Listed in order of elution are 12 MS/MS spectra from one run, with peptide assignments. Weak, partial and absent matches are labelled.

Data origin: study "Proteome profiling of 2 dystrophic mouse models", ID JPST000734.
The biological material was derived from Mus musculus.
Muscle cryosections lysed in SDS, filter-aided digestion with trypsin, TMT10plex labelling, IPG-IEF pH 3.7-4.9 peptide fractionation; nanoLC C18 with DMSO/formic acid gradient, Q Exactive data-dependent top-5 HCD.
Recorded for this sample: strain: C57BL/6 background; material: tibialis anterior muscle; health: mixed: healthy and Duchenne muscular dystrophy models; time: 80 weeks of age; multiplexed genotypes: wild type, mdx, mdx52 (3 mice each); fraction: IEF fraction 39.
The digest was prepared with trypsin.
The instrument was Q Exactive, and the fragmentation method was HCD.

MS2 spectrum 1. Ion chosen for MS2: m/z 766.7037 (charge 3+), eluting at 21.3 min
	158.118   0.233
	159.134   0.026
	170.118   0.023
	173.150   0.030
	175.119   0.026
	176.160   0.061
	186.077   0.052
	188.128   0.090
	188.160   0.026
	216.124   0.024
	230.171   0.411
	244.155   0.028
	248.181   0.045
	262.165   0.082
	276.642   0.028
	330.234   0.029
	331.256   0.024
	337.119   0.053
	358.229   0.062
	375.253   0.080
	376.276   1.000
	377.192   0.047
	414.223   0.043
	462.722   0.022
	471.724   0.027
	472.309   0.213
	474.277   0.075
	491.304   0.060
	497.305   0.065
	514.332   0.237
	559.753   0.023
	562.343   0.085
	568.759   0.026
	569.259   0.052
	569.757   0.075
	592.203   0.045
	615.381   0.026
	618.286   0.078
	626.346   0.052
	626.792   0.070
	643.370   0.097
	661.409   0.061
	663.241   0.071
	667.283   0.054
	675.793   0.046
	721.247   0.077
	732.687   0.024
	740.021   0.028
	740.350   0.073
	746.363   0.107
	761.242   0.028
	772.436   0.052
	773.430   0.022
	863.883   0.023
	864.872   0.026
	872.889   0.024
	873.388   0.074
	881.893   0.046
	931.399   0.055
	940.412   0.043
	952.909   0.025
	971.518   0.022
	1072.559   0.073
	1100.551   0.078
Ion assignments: 376.276 -> y1 +K(tmt) | 491.304 -> y2 +D | 562.343 -> y3 +A | 661.409 -> y4 +V | 358.229 -> b1 +(tmt)-Q | 514.332 -> b2 +R | 643.370 -> b3 +E | 569.757 -> b7++ | 618.286 -> b8++ +P | 675.793 -> b9++ +D | 474.277 -> y2-NH3 | 772.436 -> y5-H2O | 773.430 -> y5-NH3 | 497.305 -> b2-NH3 | 626.346 -> b3-NH3 | 667.283 -> b9-NH3++ | 952.909 -> b15-H2O++ | 330.234 -> a1 | 615.381 -> a3 | 230.171 -> whole tag
Rank 1: (tmt)-QREEQAEPDGTEVADK(tmt) with a calcium ion in place of two protons (+37.947 Da); the site is not settled, 0.90

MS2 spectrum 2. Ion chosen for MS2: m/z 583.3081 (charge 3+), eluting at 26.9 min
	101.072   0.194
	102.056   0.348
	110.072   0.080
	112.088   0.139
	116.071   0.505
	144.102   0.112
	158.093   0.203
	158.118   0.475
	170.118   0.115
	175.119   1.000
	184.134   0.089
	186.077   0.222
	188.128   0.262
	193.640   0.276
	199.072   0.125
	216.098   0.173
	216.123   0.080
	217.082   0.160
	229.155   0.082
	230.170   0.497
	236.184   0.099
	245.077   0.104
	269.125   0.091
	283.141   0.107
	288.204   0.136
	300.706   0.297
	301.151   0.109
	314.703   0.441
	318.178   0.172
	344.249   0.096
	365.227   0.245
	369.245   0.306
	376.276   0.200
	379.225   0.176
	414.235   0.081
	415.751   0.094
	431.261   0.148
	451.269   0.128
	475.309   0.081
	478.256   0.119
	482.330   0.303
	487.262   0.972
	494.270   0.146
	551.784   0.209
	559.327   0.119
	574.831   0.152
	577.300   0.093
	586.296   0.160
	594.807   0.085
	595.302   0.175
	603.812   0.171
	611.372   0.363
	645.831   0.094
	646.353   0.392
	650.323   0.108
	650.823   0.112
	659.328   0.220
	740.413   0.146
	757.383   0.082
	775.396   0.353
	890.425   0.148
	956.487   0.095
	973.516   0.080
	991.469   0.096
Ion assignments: 175.119 -> y1 +R | 318.178 -> y2 +E(me) | 431.261 -> y3 +L | 559.327 -> y4 +Q | 646.353 -> y5 +S | 775.396 -> y6 +E | 890.425 -> y7 +D | 991.469 -> y8 +T | 193.640 -> b1++ +(tmt)-R | 314.703 -> b3++ +LE | 379.225 -> b4++ +E | 973.516 -> b6 +TD | 487.262 -> b6++ | 551.784 -> b7++ +E | 595.302 -> b8++ +S | 659.328 -> b9++ +Q | 158.093 -> y1-NH3 | 301.151 -> y2-NH3 | 414.235 -> y3-NH3 | 757.383 -> y6-H2O | 482.330 -> b2-NH3 | 611.372 -> b3-NH3 | 740.413 -> b4-NH3 | 956.487 -> b6-NH3 | 478.256 -> b6-H2O++ | 586.296 -> b8-H2O++ | 650.323 -> b9-H2O++ | 577.300 -> prec-H2O+++ | 199.072 -> TD-H2O internal | 216.098 -> SQ internal | 217.082 -> TD internal | 245.077 -> DE internal | 101.072 -> Q immonium | 102.056 -> E immonium | 112.088 -> R-NH3 immonium | 230.170 -> whole tag | 650.823 -> b9-H2O++ iso1
Rank 1: (tmt)-RLEETDESQLE(me)R, 0.90
Modified residues: a TMT 6/10/11-plex tag on the N-terminus and methylation on E11
Mass error: +4.2 ppm
Bond coverage: 10 of 11
Taxon: Mus musculus

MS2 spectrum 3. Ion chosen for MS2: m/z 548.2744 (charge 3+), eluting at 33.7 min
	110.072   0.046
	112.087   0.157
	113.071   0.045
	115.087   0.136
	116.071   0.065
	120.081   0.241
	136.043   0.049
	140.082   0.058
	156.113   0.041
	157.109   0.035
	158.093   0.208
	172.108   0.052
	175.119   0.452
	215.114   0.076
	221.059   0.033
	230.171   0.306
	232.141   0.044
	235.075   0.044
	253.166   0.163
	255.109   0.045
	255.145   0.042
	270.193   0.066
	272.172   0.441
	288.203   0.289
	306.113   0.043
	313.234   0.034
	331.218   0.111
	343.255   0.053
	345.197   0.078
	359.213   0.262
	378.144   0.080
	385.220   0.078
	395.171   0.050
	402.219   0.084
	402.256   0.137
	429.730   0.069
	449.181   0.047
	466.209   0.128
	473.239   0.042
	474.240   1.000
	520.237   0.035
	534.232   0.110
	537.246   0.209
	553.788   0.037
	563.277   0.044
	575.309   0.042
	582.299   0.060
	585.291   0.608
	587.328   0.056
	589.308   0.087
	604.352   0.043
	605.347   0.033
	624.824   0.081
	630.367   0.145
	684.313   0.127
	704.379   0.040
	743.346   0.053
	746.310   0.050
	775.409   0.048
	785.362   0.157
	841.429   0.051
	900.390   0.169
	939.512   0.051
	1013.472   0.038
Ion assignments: 175.119 -> y1 +R | 232.141 -> y2 +G | 395.171 -> y3 +M(diox) | 466.209 -> y4 +A | 537.246 -> y5 +A | 684.313 -> y6 +F | 785.362 -> y7 +T | 900.390 -> y8 +D | 585.291 -> y10++ +LR | 359.213 -> b1 +(tmt)-E | 474.240 -> b2 +D | 587.328 -> b3 +L | 429.730 -> b5++ +RD | 553.788 -> b7++ +TF | 589.308 -> b8++ +A | 624.824 -> b9++ +A | 157.109 -> y1-H2O | 158.093 -> y1-NH3 | 215.114 -> y2-NH3 | 378.144 -> y3-NH3 | 449.181 -> y4-NH3 | 520.237 -> y9-NH3++ | 841.429 -> b5-NH3 | 331.218 -> a1 | 221.059 -> M(diox)G internal | 235.075 -> AM(diox) internal | 270.193 -> LR internal | 306.113 -> AAM(diox) internal | 385.220 -> DLR internal | 112.087 -> R-NH3 immonium | 120.081 -> F immonium | 230.171 -> whole tag
Rank 1: (tmt)-EDLRDTFAAM(diox)GR, 0.90
Modified residues: a TMT 6/10/11-plex tag on the N-terminus and dioxidation on M10
Mass error: +1.8 ppm
Bond coverage: 11 of 11

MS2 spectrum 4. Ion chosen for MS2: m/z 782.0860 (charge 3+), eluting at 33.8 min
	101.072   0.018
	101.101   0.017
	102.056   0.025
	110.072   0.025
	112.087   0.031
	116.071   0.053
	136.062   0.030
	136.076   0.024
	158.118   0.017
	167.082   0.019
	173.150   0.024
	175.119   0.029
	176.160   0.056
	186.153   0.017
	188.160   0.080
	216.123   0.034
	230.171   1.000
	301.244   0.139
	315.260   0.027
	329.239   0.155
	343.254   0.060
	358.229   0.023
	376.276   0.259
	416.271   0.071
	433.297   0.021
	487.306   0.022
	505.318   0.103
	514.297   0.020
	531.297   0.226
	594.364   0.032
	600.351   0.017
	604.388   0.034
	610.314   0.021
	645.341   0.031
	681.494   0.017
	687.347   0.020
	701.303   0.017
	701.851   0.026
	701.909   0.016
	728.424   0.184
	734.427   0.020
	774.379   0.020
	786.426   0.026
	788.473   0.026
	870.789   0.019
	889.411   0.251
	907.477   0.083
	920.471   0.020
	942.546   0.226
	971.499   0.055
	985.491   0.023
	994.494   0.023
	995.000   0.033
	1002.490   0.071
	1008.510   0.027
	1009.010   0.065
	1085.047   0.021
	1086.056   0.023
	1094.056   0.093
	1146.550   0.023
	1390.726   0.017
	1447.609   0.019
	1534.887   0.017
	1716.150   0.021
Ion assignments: 376.276 -> y1 +K(tmt) | 505.318 -> y2 +E | 604.388 -> y3 +V | 788.473 -> y5 +PS | 942.546 -> y7 +PG | 600.351 -> y9++ +TR | 728.424 -> y11++ +LE(me) | 907.477 -> y14++ +NED | 1008.510 -> y16++ +SD | 329.239 -> b1 +(tmt)-V | 416.271 -> b2 +S | 531.297 -> b3 +D | 645.341 -> b4 +N | 774.379 -> b5 +E | 889.411 -> b6 +D | 1002.490 -> b7 +L | 701.851 -> b10++ +E(me)TR | 920.471 -> b15++ | 487.306 -> y2-H2O | 301.244 -> a1 | 514.297 -> LE(me)TR internal | 102.056 -> E immonium | 112.087 -> R-NH3 immonium | 230.171 -> whole tag
Rank 1: (tmt)-VSDNEDLE(me)TRPGPSVEK(tmt), 0.85
Modified residues: a TMT 6/10/11-plex tag on the N-terminus, methylation on E8 and a TMT 6/10/11-plex tag on K17
Mass error: +1.6 ppm
Bond coverage: 13 of 16
Taxon: Mus musculus

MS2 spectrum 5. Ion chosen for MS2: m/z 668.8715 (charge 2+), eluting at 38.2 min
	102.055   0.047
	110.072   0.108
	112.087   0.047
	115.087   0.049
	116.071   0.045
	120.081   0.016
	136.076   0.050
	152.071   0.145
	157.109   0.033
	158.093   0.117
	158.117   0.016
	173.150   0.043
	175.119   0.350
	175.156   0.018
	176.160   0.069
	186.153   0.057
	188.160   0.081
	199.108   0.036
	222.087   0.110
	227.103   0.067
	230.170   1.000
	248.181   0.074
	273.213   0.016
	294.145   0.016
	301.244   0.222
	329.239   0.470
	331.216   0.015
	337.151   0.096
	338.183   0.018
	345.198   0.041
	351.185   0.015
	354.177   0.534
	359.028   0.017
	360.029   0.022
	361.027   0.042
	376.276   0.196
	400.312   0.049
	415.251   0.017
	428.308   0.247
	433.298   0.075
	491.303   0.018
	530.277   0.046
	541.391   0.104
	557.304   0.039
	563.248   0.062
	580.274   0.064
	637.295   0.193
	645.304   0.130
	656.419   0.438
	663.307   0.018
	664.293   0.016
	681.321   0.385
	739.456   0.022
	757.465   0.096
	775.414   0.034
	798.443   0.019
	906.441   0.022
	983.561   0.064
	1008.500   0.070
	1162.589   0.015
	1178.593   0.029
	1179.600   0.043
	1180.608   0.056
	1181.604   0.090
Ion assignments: -
Rank 1: not identified

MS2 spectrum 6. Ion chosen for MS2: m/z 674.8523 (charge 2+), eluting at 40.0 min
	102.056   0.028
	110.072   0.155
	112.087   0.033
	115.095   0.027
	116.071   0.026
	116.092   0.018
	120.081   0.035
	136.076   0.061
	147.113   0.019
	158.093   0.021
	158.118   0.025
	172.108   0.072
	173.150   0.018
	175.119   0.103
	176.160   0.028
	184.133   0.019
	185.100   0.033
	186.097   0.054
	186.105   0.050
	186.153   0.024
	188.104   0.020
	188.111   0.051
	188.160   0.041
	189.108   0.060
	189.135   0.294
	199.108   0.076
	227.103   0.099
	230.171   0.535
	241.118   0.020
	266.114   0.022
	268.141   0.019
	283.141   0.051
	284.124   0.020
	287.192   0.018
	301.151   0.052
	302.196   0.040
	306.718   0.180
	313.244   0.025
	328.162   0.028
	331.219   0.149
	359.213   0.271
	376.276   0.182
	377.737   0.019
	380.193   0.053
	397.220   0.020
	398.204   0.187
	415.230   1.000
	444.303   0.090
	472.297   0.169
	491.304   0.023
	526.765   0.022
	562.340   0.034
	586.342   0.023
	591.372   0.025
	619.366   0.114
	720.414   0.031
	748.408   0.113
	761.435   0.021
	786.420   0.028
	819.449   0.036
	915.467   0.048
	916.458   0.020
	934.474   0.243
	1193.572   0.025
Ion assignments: 175.119 -> y1 +R | 415.230 -> y3 +PE(me) | 301.151 -> y5++ +AD | 359.213 -> b1 +(tmt)-E | 472.297 -> b2 +L | 619.366 -> b3 +F | 748.408 -> b4 +E | 819.449 -> b5 +A | 934.474 -> b6 +D | 158.093 -> y1-NH3 | 397.220 -> y3-H2O | 398.204 -> y3-NH3 | 916.458 -> b6-H2O | 331.219 -> a1 | 444.303 -> a2 | 591.372 -> a3 | 720.414 -> a4 | 241.118 -> PE(me) internal | 284.124 -> ADP internal | 102.056 -> E immonium | 112.087 -> R-NH3 immonium | 120.081 -> F immonium | 230.171 -> whole tag
Rank 1: (tmt)-ELFEADPE(me)R, 0.85
Modified residues: a TMT 6/10/11-plex tag on the N-terminus and methylation on E8
Mass error: +2.0 ppm
Bond coverage: 7 of 8

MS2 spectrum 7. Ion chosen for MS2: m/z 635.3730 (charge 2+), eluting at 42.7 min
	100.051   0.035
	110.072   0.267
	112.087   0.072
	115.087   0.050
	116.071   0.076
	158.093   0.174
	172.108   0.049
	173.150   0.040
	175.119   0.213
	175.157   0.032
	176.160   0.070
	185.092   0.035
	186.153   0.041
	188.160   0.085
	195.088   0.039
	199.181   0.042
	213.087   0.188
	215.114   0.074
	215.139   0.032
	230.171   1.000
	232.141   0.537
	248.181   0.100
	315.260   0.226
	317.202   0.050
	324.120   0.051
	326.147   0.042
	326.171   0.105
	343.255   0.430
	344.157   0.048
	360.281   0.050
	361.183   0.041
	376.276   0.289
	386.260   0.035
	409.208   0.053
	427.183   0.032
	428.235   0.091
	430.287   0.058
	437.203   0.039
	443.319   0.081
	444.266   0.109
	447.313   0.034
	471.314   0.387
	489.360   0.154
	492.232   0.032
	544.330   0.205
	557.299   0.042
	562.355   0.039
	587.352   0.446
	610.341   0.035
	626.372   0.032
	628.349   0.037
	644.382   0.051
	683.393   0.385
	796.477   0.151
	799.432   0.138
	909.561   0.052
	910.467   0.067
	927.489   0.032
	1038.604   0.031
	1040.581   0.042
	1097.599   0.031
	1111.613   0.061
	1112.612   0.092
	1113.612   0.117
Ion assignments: 175.119 -> y1 +R | 232.141 -> y2 +G | 361.183 -> y3 +E | 587.352 -> y5 +LI | 799.432 -> y7 +PD | 927.489 -> y8 +Q | 343.255 -> b1 +(tmt)-L | 471.314 -> b2 +Q | 683.393 -> b4 +PD | 796.477 -> b5 +L | 909.561 -> b6 +I | 1038.604 -> b7 +E | 158.093 -> y1-NH3 | 215.114 -> y2-NH3 | 344.157 -> y3-NH3 | 910.467 -> y8-NH3 | 315.260 -> a1 | 443.319 -> a2 | 626.372 -> prec-H2O++ | 185.092 -> PD-CO internal | 213.087 -> PD internal | 326.171 -> PDL internal | 112.087 -> R-NH3 immonium | 230.171 -> whole tag
Rank 1: (tmt)-LQPDLIEGR, 0.99
Modified residues: a TMT 6/10/11-plex tag on the N-terminus
Mass error: +1.8 ppm
Bond coverage: 7 of 8
Taxon: Mus musculus

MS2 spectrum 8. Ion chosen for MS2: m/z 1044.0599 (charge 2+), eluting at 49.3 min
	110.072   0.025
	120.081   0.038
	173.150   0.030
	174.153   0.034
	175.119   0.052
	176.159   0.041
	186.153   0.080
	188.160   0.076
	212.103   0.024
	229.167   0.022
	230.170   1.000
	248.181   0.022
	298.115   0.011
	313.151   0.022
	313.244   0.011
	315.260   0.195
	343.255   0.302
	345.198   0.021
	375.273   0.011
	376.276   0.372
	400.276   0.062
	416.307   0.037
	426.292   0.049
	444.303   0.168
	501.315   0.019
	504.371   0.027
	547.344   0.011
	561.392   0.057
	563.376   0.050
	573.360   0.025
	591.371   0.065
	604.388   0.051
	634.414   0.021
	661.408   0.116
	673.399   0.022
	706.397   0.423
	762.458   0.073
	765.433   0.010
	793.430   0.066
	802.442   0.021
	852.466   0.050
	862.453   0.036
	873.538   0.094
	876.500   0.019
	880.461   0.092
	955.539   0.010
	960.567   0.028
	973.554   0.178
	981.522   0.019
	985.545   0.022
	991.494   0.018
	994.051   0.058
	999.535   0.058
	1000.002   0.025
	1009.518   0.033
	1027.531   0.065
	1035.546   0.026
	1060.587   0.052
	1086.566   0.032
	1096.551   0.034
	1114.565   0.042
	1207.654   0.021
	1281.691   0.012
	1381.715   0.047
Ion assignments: 376.276 -> y1 +K(tmt) | 604.388 -> y2 +K(succ) | 661.408 -> y3 +G | 762.458 -> y4 +T | 876.500 -> y5 +N | 973.554 -> y6 +P | 1060.587 -> y7 +S | 1207.654 -> y8 +F | 1381.715 -> y10 +SS | 343.255 -> b1 +(tmt)-L | 444.303 -> b2 +T | 591.371 -> b3 +F | 706.397 -> b4 +D | 793.430 -> b5 +S | 880.461 -> b6 +S | 1027.531 -> b7 +F | 1114.565 -> b8 +S | 955.539 -> y6-H2O | 426.292 -> b2-H2O | 573.360 -> b3-H2O | 862.453 -> b6-H2O | 1009.518 -> b7-H2O | 1096.551 -> b8-H2O | 315.260 -> a1 | 416.307 -> a2 | 563.376 -> a3 | 765.433 -> a5 | 852.466 -> a6 | 999.535 -> a7 | 1086.566 -> a8 | 1035.546 -> prec-NH3++ | 212.103 -> PN internal | 313.151 -> PNT internal | 120.081 -> F immonium | 230.170 -> whole tag
Rank 1: (tmt)-LTFDSSFSPNTGK(succ)K(tmt), 0.90
Modified residues: a TMT 6/10/11-plex tag on the N-terminus, succinylation on K13 and a TMT 6/10/11-plex tag on K14
Mass error: +3.1 ppm
Bond coverage: 13 of 13
Taxon: Mus musculus

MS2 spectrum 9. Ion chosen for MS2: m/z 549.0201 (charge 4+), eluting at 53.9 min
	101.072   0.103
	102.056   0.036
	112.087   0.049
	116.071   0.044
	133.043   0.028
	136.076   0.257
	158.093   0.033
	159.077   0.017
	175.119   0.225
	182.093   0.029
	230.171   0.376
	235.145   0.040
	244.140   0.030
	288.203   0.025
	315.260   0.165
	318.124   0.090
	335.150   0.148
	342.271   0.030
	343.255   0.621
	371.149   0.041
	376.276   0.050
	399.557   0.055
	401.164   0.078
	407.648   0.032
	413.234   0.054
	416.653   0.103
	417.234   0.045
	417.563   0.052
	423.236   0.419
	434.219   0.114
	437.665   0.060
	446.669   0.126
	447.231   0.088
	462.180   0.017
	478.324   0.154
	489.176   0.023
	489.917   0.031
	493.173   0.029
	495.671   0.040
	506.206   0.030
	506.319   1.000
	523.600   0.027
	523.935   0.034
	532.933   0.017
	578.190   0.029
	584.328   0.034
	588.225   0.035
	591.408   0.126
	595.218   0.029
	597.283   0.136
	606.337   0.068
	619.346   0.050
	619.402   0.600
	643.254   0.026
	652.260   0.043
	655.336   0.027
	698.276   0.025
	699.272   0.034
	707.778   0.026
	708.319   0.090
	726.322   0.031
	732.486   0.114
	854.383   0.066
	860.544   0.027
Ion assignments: 175.119 -> y1 +R | 335.150 -> y2 +C(cam) | 434.219 -> y3 +V | 597.283 -> y4 +Y | 726.322 -> y5 +E | 854.383 -> y7 +AG | 588.225 -> y10++ +PAD(ca) | 343.255 -> b1 +(tmt)-L | 506.319 -> b2 +Y | 619.402 -> b3 +I | 732.486 -> b4 +L | 860.544 -> b5 +Q | 158.093 -> y1-NH3 | 318.124 -> y2-NH3 | 708.319 -> y5-H2O | 495.671 -> y8-NH3++ | 315.260 -> a1 | 478.324 -> a2 | 591.408 -> a3 | 159.077 -> AS internal | 101.072 -> Q immonium | 102.056 -> E immonium | 112.087 -> R-NH3 immonium | 133.043 -> C(cam) immonium | 136.076 -> Y immonium | 230.171 -> whole tag
Rank 1: (tmt)-LYILQASPADAGEYVC(cam)R with a calcium ion in place of two protons (+37.947 Da) (unlocalised), 0.90
Taxon: Mus musculus

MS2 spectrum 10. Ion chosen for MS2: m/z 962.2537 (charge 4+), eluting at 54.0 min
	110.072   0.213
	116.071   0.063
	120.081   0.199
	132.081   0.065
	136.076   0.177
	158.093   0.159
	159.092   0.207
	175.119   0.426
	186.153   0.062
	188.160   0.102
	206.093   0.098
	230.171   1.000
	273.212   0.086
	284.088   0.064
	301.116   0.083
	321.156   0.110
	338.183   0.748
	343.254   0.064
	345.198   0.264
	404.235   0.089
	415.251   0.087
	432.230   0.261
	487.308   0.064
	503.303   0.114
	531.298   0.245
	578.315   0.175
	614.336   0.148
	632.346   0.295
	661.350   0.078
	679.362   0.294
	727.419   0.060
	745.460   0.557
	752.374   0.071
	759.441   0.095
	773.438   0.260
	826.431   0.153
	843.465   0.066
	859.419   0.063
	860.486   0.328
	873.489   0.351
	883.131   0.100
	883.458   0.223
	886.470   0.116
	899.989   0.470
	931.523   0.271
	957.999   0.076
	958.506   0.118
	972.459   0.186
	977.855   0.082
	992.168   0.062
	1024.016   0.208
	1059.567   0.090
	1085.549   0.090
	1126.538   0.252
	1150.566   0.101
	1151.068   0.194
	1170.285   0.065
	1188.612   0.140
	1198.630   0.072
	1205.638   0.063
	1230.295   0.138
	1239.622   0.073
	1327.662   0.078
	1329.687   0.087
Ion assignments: 175.119 -> y1 +R | 338.183 -> y2 +Y | 752.374 -> y5 +WVE | 972.459 -> y7 +GY | 1085.549 -> y8 +L | 1198.630 -> y9 +I | 1327.662 -> y10 +E | 899.989 -> y13++ +GGK(tmt) | 1150.566 -> y17++ | 345.198 -> b1 +(tmt)-D | 432.230 -> b2 +S | 531.298 -> b3 +V | 632.346 -> b4 +T | 873.489 -> b6 +LQ | 1059.567 -> b7 +W | 1188.612 -> b8 +E | 773.438 -> b9++ +K(tmt) | 1024.016 -> b13++ | 883.131 -> b17+++ | 158.093 -> y1-NH3 | 321.156 -> y2-NH3 | 614.336 -> b4-H2O | 727.419 -> b5-H2O | 404.235 -> a2 | 503.303 -> a3 | 487.308 -> EK(tmt) internal | 136.076 -> Y immonium | 159.092 -> W immonium | 230.171 -> whole tag | 883.458 -> b17+++ iso1 | 1151.068 -> y17++ iso1
Rank 1: (tmt)-DSVTLQWEK(tmt)PEC(cam)DGGK(tmt)EILGYWVEYR with an M+1 precursor, 0.99
Modified residues: a TMT 6/10/11-plex tag on the N-terminus, a TMT 6/10/11-plex tag on K9, carbamidomethylation on C12 and a TMT 6/10/11-plex tag on K16
Bond coverage: 16 of 25
Taxon: Mus musculus

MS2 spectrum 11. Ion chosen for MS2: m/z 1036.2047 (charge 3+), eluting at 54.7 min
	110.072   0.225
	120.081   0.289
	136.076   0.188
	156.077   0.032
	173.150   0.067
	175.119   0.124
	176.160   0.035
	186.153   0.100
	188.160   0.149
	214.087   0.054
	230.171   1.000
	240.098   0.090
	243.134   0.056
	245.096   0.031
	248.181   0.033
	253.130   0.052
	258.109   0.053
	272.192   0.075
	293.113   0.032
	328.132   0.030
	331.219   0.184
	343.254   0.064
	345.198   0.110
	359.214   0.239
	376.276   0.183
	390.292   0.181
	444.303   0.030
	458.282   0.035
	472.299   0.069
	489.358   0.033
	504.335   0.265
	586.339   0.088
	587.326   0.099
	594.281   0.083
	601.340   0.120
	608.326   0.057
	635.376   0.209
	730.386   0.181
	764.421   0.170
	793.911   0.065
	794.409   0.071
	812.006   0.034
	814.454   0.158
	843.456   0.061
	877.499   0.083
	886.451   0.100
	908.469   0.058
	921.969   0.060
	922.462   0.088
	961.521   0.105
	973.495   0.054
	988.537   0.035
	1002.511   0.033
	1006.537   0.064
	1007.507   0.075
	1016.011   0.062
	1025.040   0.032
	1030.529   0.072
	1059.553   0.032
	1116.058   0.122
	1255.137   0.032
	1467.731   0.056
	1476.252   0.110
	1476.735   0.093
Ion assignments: -
Rank 1: no reliable match

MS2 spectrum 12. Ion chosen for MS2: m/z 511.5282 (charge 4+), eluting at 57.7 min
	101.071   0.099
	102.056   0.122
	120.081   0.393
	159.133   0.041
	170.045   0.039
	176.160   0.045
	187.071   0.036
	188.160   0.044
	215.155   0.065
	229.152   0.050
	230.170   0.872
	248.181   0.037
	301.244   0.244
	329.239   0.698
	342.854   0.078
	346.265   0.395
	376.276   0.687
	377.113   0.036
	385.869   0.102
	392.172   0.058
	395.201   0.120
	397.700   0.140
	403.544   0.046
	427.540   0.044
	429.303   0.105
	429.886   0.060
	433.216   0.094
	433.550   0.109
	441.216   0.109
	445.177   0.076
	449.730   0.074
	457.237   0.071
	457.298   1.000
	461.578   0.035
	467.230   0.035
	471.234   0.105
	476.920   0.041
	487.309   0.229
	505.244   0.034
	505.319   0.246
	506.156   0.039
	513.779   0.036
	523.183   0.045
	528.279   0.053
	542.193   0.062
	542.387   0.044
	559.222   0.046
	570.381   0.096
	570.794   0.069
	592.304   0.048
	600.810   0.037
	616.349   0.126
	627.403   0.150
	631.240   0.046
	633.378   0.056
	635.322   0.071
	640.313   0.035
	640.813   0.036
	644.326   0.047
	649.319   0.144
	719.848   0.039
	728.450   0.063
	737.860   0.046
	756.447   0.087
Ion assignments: 376.276 -> y1 +K(tmt) | 505.319 -> y2 +E | 633.378 -> y3 +Q | 570.794 -> y7++ | 644.326 -> y8++ +F | 329.239 -> b1 +(tmt)-V | 457.298 -> b2 +Q | 570.381 -> b3 +L | 627.403 -> b4 +G | 756.447 -> b5 +E | 487.309 -> y2-H2O | 616.349 -> y3-NH3 | 728.450 -> y4-H2O | 505.244 -> y6-H2O++ | 635.322 -> y8-H2O++ | 301.244 -> a1 | 429.303 -> a2 | 542.387 -> a3 | 187.071 -> GE internal | 523.183 -> E(ca)NLQ internal | 542.193 -> FLE(ca)N internal | 101.071 -> Q immonium | 102.056 -> E immonium | 120.081 -> F immonium | 230.170 -> whole tag
Rank 1: (tmt)-VQLGEFLENLQEK(tmt) with a calcium ion in place of two protons (+37.947 Da) (unlocalised), 0.90
Taxon: Mus musculus